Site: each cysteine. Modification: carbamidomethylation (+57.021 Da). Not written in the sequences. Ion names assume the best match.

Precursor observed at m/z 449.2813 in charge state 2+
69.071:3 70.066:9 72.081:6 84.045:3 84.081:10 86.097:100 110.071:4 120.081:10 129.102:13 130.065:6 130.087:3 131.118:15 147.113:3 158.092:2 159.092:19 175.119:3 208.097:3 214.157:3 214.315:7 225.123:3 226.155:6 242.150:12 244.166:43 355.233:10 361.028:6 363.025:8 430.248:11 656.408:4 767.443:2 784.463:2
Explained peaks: L/I immonium = 86.10, y2 = 244.17, W immonium = 159.09, y1-H2O = 129.10, b2 = 242.15, y3 = 430.25, K-NH3 immonium = 84.08, b3 = 355.23, P immonium = 70.07, y2-H2O = 226.16, y5 = 656.41, Q-NH3 immonium = 84.05, y1 = 147.11, y1-NH3 = 130.09, a2 = 214.16, b2-NH3 = 225.12, y6 = 784.46, y6-NH3 = 767.44
First choice: IQLLWPK
Conf.: 0.99
Modified residues: none
Monoisotopic mass: 896.5484 Da
Precursor mass error: -0.4 ppm
Intensity explained: 78%
Neutral mass: 896.548 Da
Order not shown by the fragments: none

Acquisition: Sample source (organism): Dreissena polymorpha. The digesting enzyme was trypsin. The mass spectrometer was Q Exactive.